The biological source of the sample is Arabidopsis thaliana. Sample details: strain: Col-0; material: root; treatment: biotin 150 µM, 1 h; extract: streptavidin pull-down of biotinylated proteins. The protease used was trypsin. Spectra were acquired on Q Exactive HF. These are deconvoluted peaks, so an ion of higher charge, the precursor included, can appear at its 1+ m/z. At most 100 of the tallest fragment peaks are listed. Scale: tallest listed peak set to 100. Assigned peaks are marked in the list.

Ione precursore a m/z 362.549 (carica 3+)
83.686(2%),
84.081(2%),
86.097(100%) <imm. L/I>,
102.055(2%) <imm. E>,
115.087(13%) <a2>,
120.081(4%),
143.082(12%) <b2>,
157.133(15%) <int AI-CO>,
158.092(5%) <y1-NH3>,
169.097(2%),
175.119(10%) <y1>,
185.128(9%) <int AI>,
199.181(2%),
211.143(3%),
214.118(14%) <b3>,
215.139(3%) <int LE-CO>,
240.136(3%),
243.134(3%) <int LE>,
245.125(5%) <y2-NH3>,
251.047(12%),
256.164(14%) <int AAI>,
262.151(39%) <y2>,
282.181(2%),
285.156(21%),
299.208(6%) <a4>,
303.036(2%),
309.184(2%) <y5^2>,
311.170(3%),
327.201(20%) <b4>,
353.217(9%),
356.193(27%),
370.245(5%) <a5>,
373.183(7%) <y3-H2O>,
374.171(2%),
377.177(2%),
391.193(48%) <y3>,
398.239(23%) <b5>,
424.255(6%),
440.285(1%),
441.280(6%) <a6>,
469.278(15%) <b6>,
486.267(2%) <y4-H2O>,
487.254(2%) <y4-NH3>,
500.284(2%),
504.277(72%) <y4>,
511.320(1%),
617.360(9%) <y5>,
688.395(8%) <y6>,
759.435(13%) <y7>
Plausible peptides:
1. AAAIAAILESR, probability 99%
Mods: none; Chemical formula: C47H84N14O15; Cleavages seen: 9 of 10; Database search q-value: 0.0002; Measured neutral mass: 1084.625 Da